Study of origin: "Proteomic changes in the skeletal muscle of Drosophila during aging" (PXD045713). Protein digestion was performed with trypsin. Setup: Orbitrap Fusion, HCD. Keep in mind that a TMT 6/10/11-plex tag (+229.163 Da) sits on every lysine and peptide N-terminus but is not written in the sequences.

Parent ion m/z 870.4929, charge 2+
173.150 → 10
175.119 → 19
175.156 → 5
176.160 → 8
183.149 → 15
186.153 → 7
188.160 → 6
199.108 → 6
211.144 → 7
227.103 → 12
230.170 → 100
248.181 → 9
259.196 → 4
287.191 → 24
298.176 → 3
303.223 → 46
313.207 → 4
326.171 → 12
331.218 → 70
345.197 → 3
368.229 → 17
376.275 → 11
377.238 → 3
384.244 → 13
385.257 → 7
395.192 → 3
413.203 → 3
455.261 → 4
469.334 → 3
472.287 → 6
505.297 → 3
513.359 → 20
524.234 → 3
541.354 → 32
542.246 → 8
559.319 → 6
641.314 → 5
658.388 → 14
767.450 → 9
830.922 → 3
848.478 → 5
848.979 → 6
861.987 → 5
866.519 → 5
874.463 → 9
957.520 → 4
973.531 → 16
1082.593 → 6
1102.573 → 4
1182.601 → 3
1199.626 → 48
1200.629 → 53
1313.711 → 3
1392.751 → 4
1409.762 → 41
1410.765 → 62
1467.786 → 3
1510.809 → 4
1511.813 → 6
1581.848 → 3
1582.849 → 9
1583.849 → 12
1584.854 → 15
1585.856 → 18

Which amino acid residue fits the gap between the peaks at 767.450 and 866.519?
The residue mass of valine (V) is 99.068, which matches the gap of 99.069.

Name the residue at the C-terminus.
Arginine, R.

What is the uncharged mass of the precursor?
A neutral mass of 1738.971 Da follows from (m/z − 1.00728) × 2.

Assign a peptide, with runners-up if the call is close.
* TPIPEVSEVSSPIR (99%)

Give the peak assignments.
175.12 → y1+
183.15 → internal-PI-CO
199.11 → internal-PE-CO
211.14 → internal-PI
227.10 → internal-PE
230.17 → intact tag
298.18 → internal-SPI
303.22 → a1+
326.17 → internal-PEV
331.22 → b1+
368.23 → y3-NH3+
385.26 → y3+
413.20 → internal-PEVS
455.26 → y4-NH3+
472.29 → y4+
513.36 → a3+
541.35 → b3+
542.25 → internal-PEVSE
559.32 → y5+
641.31 → internal-PEVSEV
658.39 → y6+
767.45 → b5+
866.52 → b6+
874.46 → y8+
973.53 → y9+
1082.59 → b8+
1102.57 → y10+
1182.60 → y11-NH3+
1199.63 → y11+
1200.63 → y11+ M+1
1409.76 → y13+
1410.77 → y13+ M+1

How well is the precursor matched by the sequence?
Against the calculated m/z of 870.4907, the error is +2.6 ppm.

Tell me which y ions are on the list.
y1, y3, y4, y5, y6, y8, y9, y10, y11 and y13.

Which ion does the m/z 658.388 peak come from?
m/z 658.388: y6+, the last 6 residues (VSSPIR), charge 1+.

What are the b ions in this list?
b1, b3, b5, b6 and b8.